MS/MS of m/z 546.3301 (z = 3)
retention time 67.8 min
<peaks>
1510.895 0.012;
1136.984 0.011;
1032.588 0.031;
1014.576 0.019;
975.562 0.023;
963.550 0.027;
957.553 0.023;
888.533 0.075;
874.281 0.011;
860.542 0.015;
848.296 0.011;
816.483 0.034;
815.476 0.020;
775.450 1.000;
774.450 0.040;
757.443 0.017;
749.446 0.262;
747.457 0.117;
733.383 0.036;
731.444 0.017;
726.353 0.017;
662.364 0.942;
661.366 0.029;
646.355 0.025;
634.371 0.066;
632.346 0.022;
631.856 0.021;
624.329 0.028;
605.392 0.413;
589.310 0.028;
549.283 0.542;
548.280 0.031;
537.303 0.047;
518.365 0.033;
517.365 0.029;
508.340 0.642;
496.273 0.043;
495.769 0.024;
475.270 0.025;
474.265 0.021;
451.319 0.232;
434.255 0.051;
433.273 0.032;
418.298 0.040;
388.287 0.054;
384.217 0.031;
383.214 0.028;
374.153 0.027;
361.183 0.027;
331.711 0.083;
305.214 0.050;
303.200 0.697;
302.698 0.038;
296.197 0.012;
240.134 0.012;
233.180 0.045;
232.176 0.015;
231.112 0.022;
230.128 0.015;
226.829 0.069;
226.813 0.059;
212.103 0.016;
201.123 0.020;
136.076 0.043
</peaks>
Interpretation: (tmtpro)-EDLLISGPGK(tmtpro)
How sure: secure
Modifications: a TMTpro tag on the N-terminus and a TMTpro tag on K10 | Elemental formula: C61[13C]14H127N13[15N]4O22 | Monoisotopic mass: 1635.9693 Da | Backbone bonds with an ion: 9 of 9 | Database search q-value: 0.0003 | Measured neutral mass: 1635.968 Da | Order not shown by the fragments: none
Peak assignments: y1 451.319, y2 508.340, y3 605.392, y3(2+) 303.200, y4(2+) 331.711, y5 749.446, b1 434.255, b2 549.283, b3 662.364, b4 775.450, b5 888.533, b6 975.562, b7 1032.588, b4-H2O 757.443, b6-H2O 957.553, b7-H2O 1014.576, a3 634.371, a4 747.457, a5 860.542, internal-IS 201.123, internal-GPG 212.103, tag ion 305.214

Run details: Proteins were digested with trypsin. Instrument | Orbitrap Fusion Lumos.